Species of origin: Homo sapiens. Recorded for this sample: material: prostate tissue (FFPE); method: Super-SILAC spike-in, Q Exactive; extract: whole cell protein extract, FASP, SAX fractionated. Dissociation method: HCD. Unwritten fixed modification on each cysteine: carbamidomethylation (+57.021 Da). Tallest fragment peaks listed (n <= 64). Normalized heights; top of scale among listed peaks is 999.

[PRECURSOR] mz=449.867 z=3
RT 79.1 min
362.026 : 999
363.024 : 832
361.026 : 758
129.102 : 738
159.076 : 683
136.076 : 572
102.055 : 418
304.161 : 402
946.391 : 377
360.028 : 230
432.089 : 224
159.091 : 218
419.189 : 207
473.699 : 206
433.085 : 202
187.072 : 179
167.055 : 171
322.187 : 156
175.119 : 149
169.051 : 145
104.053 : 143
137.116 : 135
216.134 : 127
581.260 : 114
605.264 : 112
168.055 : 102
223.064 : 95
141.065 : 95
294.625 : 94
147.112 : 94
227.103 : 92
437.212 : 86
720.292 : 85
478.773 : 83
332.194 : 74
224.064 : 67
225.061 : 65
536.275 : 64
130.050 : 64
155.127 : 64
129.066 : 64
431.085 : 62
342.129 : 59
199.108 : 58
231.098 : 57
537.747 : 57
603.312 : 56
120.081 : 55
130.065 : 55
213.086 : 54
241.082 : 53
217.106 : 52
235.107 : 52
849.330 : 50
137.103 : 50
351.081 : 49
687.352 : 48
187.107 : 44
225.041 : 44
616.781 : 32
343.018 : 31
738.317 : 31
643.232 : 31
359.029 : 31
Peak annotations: 175.119 = y1 +R, 304.161 = y2 +E, 419.189 = y3 +D, 605.264 = y4 +W, 720.292 = y5 +D, 849.330 = y6 +E, 946.391 = y7 +P, 473.699 = y7^2, 537.747 = y8^2 +K, 581.260 = y9^2 +S, 616.781 = y10^2 +A, 187.072 = b2 +DA, 294.625 = y4-NH3^2, 159.076 = a2, 342.129 = internal-PED, 643.232 = internal-PEDWD, 102.055 = immonium E, 159.091 = immonium W
Candidate: DASKPEDWDER
Estimated probability: 99%
Modifications: none; Bond coverage: 10 of 10; Taxon: Homo sapiens; Precursor neutral mass: 1346.579 Da